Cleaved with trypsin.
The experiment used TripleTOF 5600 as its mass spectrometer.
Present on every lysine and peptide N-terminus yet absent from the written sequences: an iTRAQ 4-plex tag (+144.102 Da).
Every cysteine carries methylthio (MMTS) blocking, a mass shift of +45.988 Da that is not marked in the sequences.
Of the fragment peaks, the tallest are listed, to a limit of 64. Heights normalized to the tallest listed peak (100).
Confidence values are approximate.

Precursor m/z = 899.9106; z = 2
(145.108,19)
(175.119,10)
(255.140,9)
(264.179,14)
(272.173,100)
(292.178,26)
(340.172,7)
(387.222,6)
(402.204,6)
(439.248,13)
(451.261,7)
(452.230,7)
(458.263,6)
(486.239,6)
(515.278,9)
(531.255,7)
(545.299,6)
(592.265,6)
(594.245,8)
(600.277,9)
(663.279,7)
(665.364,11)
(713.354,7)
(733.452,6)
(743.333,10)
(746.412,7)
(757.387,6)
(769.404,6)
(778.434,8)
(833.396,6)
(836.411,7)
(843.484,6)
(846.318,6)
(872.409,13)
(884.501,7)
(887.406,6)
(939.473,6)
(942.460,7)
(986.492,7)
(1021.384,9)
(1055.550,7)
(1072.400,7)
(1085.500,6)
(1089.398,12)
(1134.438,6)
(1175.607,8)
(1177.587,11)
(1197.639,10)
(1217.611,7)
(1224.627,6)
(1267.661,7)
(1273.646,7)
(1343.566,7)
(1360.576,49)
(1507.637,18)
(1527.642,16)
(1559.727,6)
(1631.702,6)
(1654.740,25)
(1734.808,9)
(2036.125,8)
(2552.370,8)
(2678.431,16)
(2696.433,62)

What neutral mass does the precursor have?
1797.807 Da, i.e. (m/z − 1.00728) × 2.

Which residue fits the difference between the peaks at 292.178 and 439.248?
The gap amounts to 147.070; the matching residue is phenylalanine (F) at residue mass 147.068.

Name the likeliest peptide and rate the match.
- FFPELCENNQDPR [near certain]

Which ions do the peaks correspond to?
272.173 -> y2, 1360.576 -> y11, 292.178 -> b1, 145.108 -> intact tag, 1507.637 -> y12, 1527.642 -> b11, 439.248 -> b2, 175.119 -> y1, 1021.384 -> y8, 778.434 -> b5

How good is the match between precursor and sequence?
Calculation gives m/z 899.9041, hence an error of +7.2 ppm.